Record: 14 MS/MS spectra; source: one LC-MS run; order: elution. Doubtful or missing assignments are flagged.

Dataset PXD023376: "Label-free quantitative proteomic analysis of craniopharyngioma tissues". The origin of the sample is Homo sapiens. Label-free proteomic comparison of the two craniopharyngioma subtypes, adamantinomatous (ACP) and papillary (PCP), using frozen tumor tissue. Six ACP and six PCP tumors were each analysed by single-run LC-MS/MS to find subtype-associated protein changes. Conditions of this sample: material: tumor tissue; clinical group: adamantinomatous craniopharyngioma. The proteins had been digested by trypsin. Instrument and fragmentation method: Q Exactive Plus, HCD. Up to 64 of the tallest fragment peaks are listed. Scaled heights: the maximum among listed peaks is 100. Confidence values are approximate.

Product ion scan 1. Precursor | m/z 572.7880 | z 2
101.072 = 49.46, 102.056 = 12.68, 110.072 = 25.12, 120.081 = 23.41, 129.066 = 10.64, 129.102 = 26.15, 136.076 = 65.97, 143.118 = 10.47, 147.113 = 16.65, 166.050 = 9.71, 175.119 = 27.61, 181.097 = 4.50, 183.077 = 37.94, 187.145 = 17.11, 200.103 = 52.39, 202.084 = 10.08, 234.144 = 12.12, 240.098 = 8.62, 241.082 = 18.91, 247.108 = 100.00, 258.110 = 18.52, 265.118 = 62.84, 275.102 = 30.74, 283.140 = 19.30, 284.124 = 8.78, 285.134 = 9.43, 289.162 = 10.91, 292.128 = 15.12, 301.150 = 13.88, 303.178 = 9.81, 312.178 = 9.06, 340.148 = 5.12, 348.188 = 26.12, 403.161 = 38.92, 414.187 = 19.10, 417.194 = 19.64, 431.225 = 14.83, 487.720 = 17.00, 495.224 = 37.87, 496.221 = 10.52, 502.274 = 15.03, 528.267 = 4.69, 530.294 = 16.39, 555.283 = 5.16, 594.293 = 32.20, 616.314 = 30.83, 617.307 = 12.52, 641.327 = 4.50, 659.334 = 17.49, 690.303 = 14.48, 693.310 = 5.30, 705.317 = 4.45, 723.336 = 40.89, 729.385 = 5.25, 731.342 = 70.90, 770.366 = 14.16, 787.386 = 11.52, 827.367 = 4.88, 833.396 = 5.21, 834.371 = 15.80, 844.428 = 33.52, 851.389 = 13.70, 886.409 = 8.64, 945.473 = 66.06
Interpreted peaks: 731.342 y6 | 945.473 y8 | 200.103 b2 | 101.072 imm(Q) | 183.077 b2-NH3 | 844.428 y7 | 616.314 y5 | 175.119 y1 | 283.140 b3-H2O | 502.274 y4 | 301.150 b3 | 289.162 y2 | 284.124 b3-NH3 | 528.267 y9-H2O 2+
Peptide matches:
  AQTLN[+0.9840]NNVNR 0.55
  AQTLNN[+0.9840]NVNR 0.40
The fragments leave the site open.
From protein: Laminin subunit alpha-3 (LAMA3, Q16787); Taxon: Homo sapiens; Measured neutral mass: 1143.561 Da

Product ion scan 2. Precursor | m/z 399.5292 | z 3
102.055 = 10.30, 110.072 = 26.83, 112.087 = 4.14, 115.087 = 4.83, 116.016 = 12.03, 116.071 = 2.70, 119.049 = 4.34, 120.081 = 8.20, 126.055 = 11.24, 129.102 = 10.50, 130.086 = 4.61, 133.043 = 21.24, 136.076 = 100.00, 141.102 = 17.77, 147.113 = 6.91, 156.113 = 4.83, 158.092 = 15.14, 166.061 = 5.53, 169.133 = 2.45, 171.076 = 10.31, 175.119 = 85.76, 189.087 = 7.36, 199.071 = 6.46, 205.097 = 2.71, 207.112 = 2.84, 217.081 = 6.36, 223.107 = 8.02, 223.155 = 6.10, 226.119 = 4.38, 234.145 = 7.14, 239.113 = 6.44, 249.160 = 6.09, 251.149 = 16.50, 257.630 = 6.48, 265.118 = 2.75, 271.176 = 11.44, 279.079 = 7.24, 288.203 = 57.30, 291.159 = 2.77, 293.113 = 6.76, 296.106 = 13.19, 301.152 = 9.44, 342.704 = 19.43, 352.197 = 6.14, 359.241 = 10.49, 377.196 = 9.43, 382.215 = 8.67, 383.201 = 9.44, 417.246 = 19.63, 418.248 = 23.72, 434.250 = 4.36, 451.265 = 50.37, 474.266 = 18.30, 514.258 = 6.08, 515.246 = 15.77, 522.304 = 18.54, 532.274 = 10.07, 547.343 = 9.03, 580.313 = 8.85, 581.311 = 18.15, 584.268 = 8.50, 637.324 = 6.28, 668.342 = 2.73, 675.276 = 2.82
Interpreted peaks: 136.076 imm(Y) | 175.119 y1 | 288.203 y2 | 451.265 y3 | 133.043 imm(C(cam)) | 522.304 y4 | 515.246 b4 | 158.092 y1-NH3 | 271.176 y2-NH3 | 301.152 b2 | 112.087 imm(R-NH3) | 675.276 b5
Peptide matches:
  K[+57.0215]DVDC[+57.0215]AYLR 0.60
  KD[+57.0215]VDC[+57.0215]AYLR 0.10
  none of these 0.30
The fragments leave the site open.
Measured neutral mass: 1195.566 Da

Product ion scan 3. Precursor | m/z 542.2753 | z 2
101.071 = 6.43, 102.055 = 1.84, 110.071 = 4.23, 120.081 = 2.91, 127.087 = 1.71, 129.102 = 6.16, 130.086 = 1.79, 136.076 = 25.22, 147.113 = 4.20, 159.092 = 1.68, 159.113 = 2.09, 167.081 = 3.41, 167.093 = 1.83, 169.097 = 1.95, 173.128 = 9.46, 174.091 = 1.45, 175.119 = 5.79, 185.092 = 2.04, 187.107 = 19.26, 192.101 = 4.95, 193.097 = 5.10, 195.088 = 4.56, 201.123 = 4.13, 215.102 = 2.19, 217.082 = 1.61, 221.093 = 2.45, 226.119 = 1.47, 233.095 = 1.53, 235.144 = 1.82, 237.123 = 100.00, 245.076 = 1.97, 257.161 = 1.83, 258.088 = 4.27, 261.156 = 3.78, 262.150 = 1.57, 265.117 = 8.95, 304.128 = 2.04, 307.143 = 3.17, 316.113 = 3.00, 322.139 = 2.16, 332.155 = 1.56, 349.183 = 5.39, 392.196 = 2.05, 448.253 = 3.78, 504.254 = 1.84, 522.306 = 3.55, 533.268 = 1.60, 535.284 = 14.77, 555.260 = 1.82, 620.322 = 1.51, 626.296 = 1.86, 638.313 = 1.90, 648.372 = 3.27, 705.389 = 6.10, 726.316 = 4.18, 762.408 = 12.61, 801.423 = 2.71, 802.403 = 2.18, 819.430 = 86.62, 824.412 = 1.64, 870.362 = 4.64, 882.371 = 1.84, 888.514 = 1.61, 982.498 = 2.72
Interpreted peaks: 237.123 a2 | 819.430 y9 | 136.076 imm(Y) | 187.107 internal-SV | 535.284 y5 | 762.408 y8 | 173.128 internal-LS-CO | 265.117 b2 | 705.389 y7 | 175.119 y1 | 349.183 y3 | 193.097 internal-YG-CO | 201.123 internal-LS | 448.253 y4 | 648.372 y6 | 982.498 y10 | 801.423 y9-H2O | 221.093 internal-YG | 802.403 y9-NH3 | 322.139 b3 | 159.113 internal-SV-CO | 304.128 b3-H2O | 169.097 internal-SV-H2O | 533.268 precursor-H2O 2+ | 262.150 y2 | 332.155 y3-NH3
Peptide matches:
  TYGGGLSVSSR 0.99
From protein: Keratin, type I cytoskeletal 16 (KRT16, P08779); Taxon: Homo sapiens; Measured neutral mass: 1082.536 Da; Specificity: one end was not made by the enzyme

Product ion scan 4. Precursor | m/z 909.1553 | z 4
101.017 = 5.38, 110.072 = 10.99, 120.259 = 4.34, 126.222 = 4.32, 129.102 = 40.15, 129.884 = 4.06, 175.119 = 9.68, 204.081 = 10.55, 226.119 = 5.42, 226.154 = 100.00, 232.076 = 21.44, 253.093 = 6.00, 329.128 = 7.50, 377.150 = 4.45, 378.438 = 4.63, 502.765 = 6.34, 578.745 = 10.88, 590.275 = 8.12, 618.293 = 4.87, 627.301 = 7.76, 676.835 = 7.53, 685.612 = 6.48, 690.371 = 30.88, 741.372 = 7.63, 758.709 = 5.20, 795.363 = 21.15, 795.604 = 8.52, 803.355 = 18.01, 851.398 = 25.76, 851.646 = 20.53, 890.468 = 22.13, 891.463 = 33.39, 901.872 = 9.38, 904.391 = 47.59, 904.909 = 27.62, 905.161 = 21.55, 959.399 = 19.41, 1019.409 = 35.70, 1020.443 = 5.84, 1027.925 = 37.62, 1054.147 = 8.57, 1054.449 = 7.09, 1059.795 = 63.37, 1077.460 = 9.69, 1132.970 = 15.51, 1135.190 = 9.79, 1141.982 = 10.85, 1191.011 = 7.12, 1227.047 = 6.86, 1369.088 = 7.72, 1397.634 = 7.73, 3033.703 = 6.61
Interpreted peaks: 226.154 internal-PK | 1059.795 y30 3+ | 904.391 y8 | 1027.925 y17 2+ | 1019.409 y9 | 904.909 precursor-NH3 4+ | 905.161 precursor-NH3 4+ isotope | 232.076 b2 | 959.399 y16 2+ | 803.355 y7 | 1132.970 y19-NH3 2+ | 110.072 imm(H) | 578.745 y10 2+ | 204.081 a2 | 1077.460 y18 2+ | 175.119 y1 | 901.872 y15 2+ | 627.301 b14 2+ | 1397.634 y25 2+ | 1369.088 y24 2+ | 676.835 b15 2+ | 329.128 b3 | 1191.011 y20 2+ | 685.612 y17 3+ | 253.093 internal-HD | 226.119 internal-PGA | 618.293 b14-H2O 2+
Peptide matches:
  C[+57.0215]APKPGASAGPSTAVQVHDVC[+57.0215]VC[+57.0215]QHN[+0.9840]TAGPNC[+57.0215]ER 0.90
From protein: Laminin subunit beta-3 (LAMB3, Q13751); Taxon: Homo sapiens; Measured neutral mass: 3632.592 Da

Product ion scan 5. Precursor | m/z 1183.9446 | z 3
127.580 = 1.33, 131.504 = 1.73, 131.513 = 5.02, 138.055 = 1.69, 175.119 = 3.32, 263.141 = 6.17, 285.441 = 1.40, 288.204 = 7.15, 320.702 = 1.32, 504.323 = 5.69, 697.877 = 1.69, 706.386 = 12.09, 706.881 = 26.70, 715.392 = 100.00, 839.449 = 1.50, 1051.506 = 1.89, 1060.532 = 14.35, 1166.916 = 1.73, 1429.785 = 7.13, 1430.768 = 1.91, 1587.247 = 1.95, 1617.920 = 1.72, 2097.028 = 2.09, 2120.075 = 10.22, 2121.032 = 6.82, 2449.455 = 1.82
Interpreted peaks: 1060.532 y17 2+ | 2120.075 y17 | 1429.785 b14 | 175.119 y1
Peptide matches:
  AVLDTADIAIVALYFILVMC[+57.0215]IGFFAMWKSNR via the M+1 peak 0.20
  AAC[+57.0215]IAAGHWAAMGLGRSFQAARTLLPPPASIAC[+57.0215]R 0.10
  AVLDTADIAIVALYFILVMC[+57.0215]IGFFAMWKSN[+0.9840]R 0.05
  none of these 0.65
Measured neutral mass: 3548.812 Da (M+1 peak)

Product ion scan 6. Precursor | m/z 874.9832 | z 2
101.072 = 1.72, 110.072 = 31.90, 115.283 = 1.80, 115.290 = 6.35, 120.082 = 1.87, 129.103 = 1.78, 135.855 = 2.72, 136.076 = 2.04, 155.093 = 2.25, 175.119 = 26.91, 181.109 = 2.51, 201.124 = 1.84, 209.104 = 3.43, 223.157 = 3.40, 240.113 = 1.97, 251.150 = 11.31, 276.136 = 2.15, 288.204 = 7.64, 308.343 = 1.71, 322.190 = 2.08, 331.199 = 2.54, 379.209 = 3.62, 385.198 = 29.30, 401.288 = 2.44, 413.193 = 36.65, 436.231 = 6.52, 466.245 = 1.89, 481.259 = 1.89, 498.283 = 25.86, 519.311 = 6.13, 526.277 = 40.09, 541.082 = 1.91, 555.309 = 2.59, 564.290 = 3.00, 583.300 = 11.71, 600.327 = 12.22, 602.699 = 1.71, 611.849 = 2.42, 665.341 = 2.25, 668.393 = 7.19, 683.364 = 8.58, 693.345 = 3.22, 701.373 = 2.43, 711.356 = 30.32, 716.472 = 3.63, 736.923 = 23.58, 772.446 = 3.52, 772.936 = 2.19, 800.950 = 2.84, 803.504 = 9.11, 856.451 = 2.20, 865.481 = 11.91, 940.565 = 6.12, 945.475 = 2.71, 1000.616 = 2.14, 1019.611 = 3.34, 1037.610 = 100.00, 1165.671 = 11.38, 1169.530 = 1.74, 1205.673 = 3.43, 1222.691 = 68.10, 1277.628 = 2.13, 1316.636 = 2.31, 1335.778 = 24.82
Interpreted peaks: 1037.610 y9 | 1222.691 y11 | 526.277 b5 | 413.193 b4 | 110.072 imm(H) | 711.356 b7 | 385.198 a4 | 175.119 y1 | 498.283 a5 | 1335.778 y12 | 736.923 y13 2+ | 865.481 precursor-H2O 2+ | 583.300 b6 | 1165.671 y10 | 251.150 internal-HL | 803.504 y7 | 683.364 a7 | 288.204 y2 | 668.393 y12 2+ | 436.231 internal-HLGQ | 519.311 y9 2+ | 940.565 y8 | 716.472 y6 | 379.209 internal-GAHL | 772.446 y14 2+ | 1205.673 y11-NH3 | 209.104 internal-AH | 223.157 internal-HL-CO | 1019.611 y9-H2O | 693.345 b7-H2O | 800.950 y15 2+ | 945.475 b9 | 555.309 a6 | 181.109 internal-AH-CO | 401.288 y3 | 611.849 y11 2+ | 665.341 b13-H2O 2+ | 276.136 b3 | 322.190 internal-AHL | 120.082 imm(F) | 101.072 imm(Q)
Peptide matches:
  FGAHLGQPHSTTIIIR via the M+1 peak 0.99
From protein: Integrin beta-4 (ITGB4, P16144); Taxon: Homo sapiens; Measured neutral mass: 1747.952 Da (M+1 peak)

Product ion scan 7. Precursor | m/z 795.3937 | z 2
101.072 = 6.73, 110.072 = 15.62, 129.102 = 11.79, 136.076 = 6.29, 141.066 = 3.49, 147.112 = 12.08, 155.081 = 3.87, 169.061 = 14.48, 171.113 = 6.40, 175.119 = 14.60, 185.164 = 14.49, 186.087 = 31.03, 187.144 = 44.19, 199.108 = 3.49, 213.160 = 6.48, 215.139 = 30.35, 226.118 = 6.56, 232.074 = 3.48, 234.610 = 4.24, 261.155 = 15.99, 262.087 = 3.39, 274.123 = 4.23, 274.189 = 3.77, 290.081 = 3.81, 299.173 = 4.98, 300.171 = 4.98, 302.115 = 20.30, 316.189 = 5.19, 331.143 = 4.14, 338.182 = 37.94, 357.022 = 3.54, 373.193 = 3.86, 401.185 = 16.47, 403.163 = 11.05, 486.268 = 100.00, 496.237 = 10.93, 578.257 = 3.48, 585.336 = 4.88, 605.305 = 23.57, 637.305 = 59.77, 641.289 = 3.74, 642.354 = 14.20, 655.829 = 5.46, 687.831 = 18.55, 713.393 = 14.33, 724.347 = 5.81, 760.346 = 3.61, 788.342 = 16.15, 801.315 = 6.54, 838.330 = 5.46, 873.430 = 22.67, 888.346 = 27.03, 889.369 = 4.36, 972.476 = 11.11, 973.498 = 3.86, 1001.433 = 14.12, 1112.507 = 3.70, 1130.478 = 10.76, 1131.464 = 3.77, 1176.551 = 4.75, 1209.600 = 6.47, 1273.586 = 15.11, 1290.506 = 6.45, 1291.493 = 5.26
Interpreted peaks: 486.268 y5 | 637.305 y13 2+ | 187.144 a2 | 186.087 internal-QG | 215.139 b2 | 605.305 y13-CH4SO 2+ | 873.430 y9 | 302.115 internal-PGM[+15.9949] | 687.831 y14 2+ | 401.185 internal-PGM[+15.9949]V | 261.155 y3 | 1273.586 y13 | 713.393 y8 | 642.354 y7 | 147.112 y1 | 129.102 y1-H2O | 403.163 internal-TPGM[+15.9949] | 101.072 imm(Q) | 226.118 internal-PQ | 1209.600 y13-CH4SO | 171.113 internal-TP-CO | 655.829 y14-CH4SO 2+ | 316.189 b3 | 585.336 y6 | 1176.551 y12 | 331.143 internal-VC[+57.0215]A | 155.081 internal-PG | 199.108 internal-TP | 232.074 internal-C[+57.0215]A
Peptide matches:
  TITPGM[+15.9949]VC[+57.0215]AGVPQGGK via the M+1 peak 0.95
From protein: Kallikrein-14 (KLK14, Q9P0G3); Taxon: Homo sapiens; Measured neutral mass: 1588.773 Da (M+1 peak)

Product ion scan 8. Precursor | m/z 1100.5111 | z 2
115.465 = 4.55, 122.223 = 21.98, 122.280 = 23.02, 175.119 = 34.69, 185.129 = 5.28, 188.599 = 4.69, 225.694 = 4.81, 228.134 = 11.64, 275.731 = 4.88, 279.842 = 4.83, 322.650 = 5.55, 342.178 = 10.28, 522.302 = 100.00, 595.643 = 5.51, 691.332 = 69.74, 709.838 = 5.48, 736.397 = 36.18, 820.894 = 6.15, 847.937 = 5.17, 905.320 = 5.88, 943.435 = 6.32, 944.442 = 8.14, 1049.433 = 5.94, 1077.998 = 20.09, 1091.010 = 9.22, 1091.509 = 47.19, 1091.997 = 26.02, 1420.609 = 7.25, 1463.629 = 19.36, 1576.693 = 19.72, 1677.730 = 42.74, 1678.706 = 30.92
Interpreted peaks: 522.302 y4 | 691.332 y11 2+ | 1091.509 precursor-NH3 2+ | 1677.730 b14 | 736.397 y6 | 175.119 y1 | 1576.693 y13-NH3 | 1463.629 b12 | 228.134 b2 | 342.178 b3 | 1091.010 precursor-H2O 2+ | 185.129 internal-AI
Peptide matches:
  INNYTPDMNREDVDYAIR via the M+1 peak 0.90
From protein: Macrophage metalloelastase (MMP12, P39900); Taxon: Homo sapiens; Measured neutral mass: 2199.008 Da (M+1 peak)

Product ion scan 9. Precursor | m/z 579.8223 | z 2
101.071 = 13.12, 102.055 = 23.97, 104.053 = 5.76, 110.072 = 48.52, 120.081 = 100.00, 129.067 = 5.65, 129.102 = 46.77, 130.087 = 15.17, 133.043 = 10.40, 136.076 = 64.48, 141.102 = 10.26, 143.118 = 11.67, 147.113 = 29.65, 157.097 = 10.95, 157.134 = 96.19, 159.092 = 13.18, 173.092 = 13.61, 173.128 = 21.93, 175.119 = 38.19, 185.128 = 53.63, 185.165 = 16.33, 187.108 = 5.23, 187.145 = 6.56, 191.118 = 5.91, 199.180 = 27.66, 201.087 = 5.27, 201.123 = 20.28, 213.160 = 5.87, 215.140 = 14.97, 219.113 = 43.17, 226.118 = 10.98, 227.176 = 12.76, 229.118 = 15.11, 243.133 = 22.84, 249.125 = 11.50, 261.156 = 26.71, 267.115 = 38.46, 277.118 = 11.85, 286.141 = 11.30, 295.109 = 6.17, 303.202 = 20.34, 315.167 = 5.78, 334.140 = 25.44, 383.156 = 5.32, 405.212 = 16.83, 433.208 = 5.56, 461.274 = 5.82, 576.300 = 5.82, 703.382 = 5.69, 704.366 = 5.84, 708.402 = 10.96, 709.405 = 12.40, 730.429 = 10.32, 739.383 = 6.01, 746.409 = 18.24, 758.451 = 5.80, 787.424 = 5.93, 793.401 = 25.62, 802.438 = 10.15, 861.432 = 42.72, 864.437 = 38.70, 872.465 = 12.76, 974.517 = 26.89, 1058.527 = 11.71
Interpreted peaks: 157.134 a2 | 185.128 b2 | 129.102 y1-H2O | 861.432 y8 | 147.113 y1 | 974.517 y9 | 261.156 y2 | 746.409 y7 | 130.087 y1-NH3 | 286.141 internal-LN[+0.9840]G | 461.274 y4 | 576.300 y5 | 315.167 internal-SIN
Peptide matches:
  AILN[+0.9840]GIDSINK 0.99
From protein: Structural maintenance of chromosomes protein 3 (SMC3, Q9UQE7); Taxon: Homo sapiens; Measured neutral mass: 1157.630 Da

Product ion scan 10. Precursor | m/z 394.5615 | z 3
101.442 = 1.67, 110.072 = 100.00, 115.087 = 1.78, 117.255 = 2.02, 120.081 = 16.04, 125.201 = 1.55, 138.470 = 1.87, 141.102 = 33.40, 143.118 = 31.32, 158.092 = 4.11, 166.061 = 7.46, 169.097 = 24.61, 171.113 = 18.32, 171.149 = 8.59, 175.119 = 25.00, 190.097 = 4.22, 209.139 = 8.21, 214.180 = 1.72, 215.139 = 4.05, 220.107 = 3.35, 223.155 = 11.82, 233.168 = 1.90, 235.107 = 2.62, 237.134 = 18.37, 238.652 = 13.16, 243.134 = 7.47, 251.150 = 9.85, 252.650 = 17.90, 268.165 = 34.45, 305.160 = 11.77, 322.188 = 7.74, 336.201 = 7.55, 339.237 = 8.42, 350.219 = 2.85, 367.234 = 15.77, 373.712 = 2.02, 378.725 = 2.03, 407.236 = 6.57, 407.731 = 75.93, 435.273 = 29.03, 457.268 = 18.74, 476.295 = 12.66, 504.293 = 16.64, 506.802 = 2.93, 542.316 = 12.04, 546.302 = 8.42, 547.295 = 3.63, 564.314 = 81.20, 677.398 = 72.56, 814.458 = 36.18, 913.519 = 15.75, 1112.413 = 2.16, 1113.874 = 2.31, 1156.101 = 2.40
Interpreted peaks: 110.072 imm(H) | 268.165 internal-IGP | 175.119 y1 | 237.134 b2 | 252.650 b5 2+ | 504.293 b5 | 476.295 a5 | 209.139 a2 | 407.236 b4 | 158.092 y1-NH3 | 350.219 b3
Peptide matches:
  VHIGPKMEIR via the M+2 peak 0.40
  IRNYLSIFR 0.10
  none of these 0.50
Another sequence also explains some of the peaks.
Measured neutral mass: 1180.663 Da (M+2 peak)

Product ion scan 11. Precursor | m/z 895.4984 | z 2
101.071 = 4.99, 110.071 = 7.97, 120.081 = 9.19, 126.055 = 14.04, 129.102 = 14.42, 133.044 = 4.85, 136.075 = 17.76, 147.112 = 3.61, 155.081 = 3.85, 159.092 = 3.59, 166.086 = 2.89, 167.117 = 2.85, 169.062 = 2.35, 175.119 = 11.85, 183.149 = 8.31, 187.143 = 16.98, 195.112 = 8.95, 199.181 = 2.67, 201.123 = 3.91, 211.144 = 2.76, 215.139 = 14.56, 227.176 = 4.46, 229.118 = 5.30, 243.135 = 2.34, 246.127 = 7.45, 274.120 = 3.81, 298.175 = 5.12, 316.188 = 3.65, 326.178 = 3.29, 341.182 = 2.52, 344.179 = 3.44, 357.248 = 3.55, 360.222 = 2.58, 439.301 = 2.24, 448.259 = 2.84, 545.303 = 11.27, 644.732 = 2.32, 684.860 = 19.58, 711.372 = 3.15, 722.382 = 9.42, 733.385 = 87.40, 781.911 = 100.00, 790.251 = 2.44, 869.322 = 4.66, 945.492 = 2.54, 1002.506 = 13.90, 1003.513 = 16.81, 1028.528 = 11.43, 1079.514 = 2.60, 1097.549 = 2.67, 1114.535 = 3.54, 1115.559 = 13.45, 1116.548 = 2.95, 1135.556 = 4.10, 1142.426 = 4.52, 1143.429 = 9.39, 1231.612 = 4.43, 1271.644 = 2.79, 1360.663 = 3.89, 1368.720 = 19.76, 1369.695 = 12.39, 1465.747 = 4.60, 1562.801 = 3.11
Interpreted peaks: 781.911 y16 2+ | 733.385 y15 2+ | 1368.720 y14 | 684.860 y14 2+ | 1115.559 y11 | 175.119 y1 | 1028.528 y10 | 545.303 y5 | 195.112 internal-PP | 183.149 internal-LP-CO | 229.118 internal-LD | 1465.747 y15 | 227.176 b2 | 201.123 internal-SL | 155.081 internal-PG | 326.178 y3-NH3 | 1562.801 y16 | 167.117 internal-PP-CO | 1271.644 y13 | 211.144 internal-LP | 199.181 a2 | 1097.549 y11-H2O | 341.182 internal-PGVS
Peptide matches:
  LLPPPGVSPASLDTTPAR via the M+1 peak 0.90
From protein: Cytochrome P450 2W1 (CYP2W1, Q8TAV3); Taxon: Homo sapiens; Measured neutral mass: 1788.982 Da (M+1 peak)

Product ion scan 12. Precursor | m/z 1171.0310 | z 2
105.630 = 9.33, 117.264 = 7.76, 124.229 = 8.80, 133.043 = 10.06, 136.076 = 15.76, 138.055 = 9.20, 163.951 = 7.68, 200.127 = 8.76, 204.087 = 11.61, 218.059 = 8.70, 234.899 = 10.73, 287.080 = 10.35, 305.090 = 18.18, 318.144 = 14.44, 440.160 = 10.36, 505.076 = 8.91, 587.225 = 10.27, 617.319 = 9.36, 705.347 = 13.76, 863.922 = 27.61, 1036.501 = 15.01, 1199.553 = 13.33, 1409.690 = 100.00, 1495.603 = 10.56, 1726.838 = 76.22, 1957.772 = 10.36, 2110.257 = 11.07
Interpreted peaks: 1409.690 y12 | 1726.838 y15 | 863.922 y15 2+ | 305.090 b3 | 136.076 imm(Y) | 1036.501 y9 | 318.144 internal-PGY | 705.347 y12 2+ | 1199.553 y10 | 287.080 b3-H2O | 133.043 a1 | 617.319 y5 | 218.059 b2
Peptide matches:
  C[+57.0215]GSYFPGYPIYGTNFHGTFR 0.90
From protein: Keratin-associated protein 7-1 (KRTAP7-1, Q8IUC3); Taxon: Homo sapiens; Measured neutral mass: 2340.047 Da; Specificity: one end was not made by the enzyme

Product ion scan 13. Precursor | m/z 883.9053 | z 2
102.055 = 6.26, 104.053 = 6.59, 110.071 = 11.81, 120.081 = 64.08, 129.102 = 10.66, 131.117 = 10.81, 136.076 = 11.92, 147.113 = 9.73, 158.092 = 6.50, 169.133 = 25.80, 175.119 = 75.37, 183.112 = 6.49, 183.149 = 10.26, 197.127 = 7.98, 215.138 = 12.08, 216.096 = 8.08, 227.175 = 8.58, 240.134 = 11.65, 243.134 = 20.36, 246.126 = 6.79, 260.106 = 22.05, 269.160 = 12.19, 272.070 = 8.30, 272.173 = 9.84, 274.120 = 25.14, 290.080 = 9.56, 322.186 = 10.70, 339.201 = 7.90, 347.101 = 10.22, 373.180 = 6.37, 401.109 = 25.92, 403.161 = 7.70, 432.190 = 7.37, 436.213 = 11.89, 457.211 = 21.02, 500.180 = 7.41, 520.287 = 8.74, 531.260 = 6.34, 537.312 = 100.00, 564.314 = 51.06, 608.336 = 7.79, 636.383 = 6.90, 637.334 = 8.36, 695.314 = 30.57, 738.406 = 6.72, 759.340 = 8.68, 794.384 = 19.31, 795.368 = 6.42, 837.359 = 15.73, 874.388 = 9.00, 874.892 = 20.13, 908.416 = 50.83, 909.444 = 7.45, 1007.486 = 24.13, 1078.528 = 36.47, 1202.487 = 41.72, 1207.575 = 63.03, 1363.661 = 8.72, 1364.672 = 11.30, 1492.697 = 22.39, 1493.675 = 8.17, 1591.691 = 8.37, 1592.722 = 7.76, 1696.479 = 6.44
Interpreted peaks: 175.119 y1 | 1207.575 y11 | 908.416 y8 | 1078.528 y10 | 695.314 y6 | 274.120 b2 | 1007.486 y9 | 1492.697 y14 | 874.892 precursor-NH3 2+ | 794.384 y7 | 436.213 y4 | 1364.672 y13 isotope | 347.101 internal-C[+57.0215]EG | 1363.661 y13 | 759.340 b7 | 1591.691 b15 | 403.161 b3 | 246.126 a2 | 158.092 y1-NH3 | 531.260 y10-NH3 2+ | 102.055 imm(E)
Peptide matches:
  LC[+57.0215]EGVEAVNVC[+57.0215]VSSSR via the M+1 peak 0.55
  none of these 0.45
Measured neutral mass: 1765.796 Da (M+1 peak)

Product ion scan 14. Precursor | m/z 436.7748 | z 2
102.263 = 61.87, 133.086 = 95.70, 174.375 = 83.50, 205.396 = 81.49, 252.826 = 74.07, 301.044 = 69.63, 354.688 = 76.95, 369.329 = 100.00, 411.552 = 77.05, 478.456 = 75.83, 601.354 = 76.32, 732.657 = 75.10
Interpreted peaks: 601.354 y5
Peptide matches:
  LVGRGGRR via the M+2 peak 0.60
  none of these 0.40
Measured neutral mass: 871.535 Da (M+2 peak)